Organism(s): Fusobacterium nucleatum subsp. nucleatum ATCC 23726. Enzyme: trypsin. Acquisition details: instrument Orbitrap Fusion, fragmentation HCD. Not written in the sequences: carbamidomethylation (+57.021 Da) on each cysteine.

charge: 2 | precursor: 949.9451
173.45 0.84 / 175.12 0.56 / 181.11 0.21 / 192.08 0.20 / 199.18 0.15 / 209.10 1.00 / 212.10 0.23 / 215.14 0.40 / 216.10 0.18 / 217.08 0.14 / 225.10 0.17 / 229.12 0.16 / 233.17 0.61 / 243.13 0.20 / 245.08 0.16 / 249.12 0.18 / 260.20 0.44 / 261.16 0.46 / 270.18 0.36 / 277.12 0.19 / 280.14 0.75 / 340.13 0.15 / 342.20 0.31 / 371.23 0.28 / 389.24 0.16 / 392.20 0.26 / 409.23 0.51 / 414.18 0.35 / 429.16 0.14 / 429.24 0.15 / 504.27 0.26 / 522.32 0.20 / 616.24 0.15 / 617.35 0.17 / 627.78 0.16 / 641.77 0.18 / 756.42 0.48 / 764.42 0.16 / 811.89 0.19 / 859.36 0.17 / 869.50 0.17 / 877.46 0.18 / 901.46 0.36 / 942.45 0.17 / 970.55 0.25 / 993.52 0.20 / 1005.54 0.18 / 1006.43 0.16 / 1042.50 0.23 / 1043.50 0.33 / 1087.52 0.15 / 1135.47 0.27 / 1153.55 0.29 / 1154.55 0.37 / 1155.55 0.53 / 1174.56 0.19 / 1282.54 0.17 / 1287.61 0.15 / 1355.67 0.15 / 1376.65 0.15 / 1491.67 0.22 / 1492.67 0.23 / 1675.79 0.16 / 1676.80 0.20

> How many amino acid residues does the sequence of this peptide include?
Residue count: 15.

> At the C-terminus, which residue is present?
K (lysine).

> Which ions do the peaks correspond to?
ion	m/z
y_2 +IK	260.20
y_3 +E	389.24
y_4 +D	504.27
y_5 +I	617.35
y_6 +F	764.42
y_9 +DFE	1155.55
y_13^2+	811.89
b_2 +FE	277.12
b_3 +H	414.18
b_5 +SD	616.24
b_7 +KD	859.36
b_8 +F	1006.43
b_9 +E	1135.47
b_10 +F	1282.54
b_10^2+	641.77
y_3-H2O	371.23
a_2	249.12
HSD internal	340.13

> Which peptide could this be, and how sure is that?
FEHSDKDFEFIDEIK
Reliability: 99%
Further peaks fit a co-eluting peptide: AHAIDCM(ox)DTISFLPHR, 2+, precursor 950.45. Ions: y_1 175.12, b_2 209.10, b_3 280.14, y_3 409.23, y_4 522.32, y_6 756.42, y_7 869.50, y_8 970.55, b_13 1491.67